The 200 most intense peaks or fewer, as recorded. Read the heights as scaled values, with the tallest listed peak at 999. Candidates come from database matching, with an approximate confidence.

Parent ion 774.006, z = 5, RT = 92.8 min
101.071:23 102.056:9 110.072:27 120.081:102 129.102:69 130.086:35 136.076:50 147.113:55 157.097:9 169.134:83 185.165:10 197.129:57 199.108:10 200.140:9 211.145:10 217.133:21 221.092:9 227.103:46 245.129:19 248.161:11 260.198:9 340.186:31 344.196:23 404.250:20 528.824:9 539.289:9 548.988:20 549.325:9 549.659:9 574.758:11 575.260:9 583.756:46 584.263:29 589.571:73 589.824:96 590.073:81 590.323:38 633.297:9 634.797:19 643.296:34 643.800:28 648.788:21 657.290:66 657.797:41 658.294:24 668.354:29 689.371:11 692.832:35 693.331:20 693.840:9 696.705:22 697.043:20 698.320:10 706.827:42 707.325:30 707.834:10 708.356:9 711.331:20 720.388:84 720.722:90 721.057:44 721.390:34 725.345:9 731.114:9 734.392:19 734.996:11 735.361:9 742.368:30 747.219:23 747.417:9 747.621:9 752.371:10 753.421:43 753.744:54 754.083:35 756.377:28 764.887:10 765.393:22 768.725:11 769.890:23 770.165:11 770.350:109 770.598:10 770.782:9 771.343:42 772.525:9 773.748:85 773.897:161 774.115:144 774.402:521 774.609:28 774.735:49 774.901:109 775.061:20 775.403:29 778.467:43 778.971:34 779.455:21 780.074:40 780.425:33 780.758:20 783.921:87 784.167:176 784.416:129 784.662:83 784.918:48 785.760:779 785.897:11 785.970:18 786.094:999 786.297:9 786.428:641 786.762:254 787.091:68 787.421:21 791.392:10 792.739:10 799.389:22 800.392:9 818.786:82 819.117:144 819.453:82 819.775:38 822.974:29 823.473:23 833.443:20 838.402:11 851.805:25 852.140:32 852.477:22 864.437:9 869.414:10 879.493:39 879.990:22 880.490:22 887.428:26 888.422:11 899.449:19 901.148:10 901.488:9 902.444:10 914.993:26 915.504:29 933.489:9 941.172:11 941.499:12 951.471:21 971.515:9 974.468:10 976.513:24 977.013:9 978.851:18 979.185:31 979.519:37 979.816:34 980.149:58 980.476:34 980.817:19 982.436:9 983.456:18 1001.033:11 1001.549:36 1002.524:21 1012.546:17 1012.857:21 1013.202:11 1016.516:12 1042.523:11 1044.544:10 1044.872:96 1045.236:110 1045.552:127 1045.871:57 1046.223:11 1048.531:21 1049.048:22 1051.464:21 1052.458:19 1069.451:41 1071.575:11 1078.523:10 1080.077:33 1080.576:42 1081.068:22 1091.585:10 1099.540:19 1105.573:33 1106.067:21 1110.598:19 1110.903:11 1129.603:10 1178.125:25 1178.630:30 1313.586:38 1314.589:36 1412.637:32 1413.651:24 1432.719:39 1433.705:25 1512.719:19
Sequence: FNEEHIPDSPFVVPVASPSGDARRLTVSSLQESGLK
Chance of being right: 0.90
Elemental formula: C170H269N47O56
Calculated mass: 3864.9646 Da
Matched intensity: 51%
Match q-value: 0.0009
Protein: Filamin-A (Flna, Q8BTM8)
Residues: 2311-2346
Fragment annotation: 786.09 -> y23^3 isotope, 785.76 -> y23^3, 786.43 -> y23^3 2nd isotope, 786.76 -> y23^3 3rd isotope, 819.12 -> y24^3 isotope, 770.35 -> b6, 120.08 -> imm(F), 720.72 -> y21^3 isotope, 720.39 -> y21^3, 169.13 -> internal VP-CO, 818.79 -> y24^3, 819.45 -> y24^3 2nd isotope, 129.10 -> y1-H2O, 657.29 -> b11^2, 197.13 -> internal VP, 147.11 -> y1, 583.76 -> b10^2, 721.06 -> y21^3 2nd isotope, 753.42 -> y22^3, 1080.58 -> y21^2 isotope, 706.83 -> b12^2, 657.80 -> b11^2 isotope, 1069.45 -> b9, 1313.59 -> b11, 1314.59 -> b11 isotope, 130.09 -> y1-NH3, 721.39 -> y21^3 3rd isotope, 1080.08 -> y21^2, 852.14 -> y25^3 isotope, 1412.64 -> b12, 1178.63 -> y23^2 isotope, 707.33 -> b12^2 isotope, 584.26 -> b10^2 isotope, 822.97 -> y15^2, 110.07 -> imm(H), 851.81 -> y25^3, 1178.13 -> y23^2, 658.29 -> b11^2 2nd isotope, 1413.65 -> b12 isotope, 823.47 -> y15^2 isotope, 101.07 -> imm(Q), 344.20 -> internal PFV, 852.48 -> y25^3 2nd isotope, 696.71 -> y20^3, 1002.52 -> b28^3, 1051.46 -> b9-H2O, 648.79 -> b11-NH3^2, 217.13 -> internal PF-CO, 697.04 -> y20^3 isotope, 548.99 -> y15^3, 404.25 -> y4, 245.13 -> internal PF, 1071.58 -> y21-NH3^2, 574.76 -> b10-H2O^2, 1001.03 -> y19^2, 770.60 -> precursor-NH3^5, 1044.54 -> y20^2, 698.32 -> b12-NH3^2, 1129.60 -> y22^2, 211.15 -> internal IP, 575.26 -> b10-H2O^2 isotope, 102.06 -> imm(E), 982.44 -> b8, 260.20 -> y2, 549.33 -> y15^3 isotope, 549.66 -> y15^3 2nd isotope

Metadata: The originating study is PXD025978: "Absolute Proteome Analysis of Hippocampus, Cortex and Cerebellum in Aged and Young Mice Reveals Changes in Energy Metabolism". Organism(s): Mus musculus. The sample: strain: C57BL/10J; extract: SDS lysate, MED FASP LysC and trypsin digest. The protease used was trypsin. These are HCD spectra acquired on Q Exactive HF.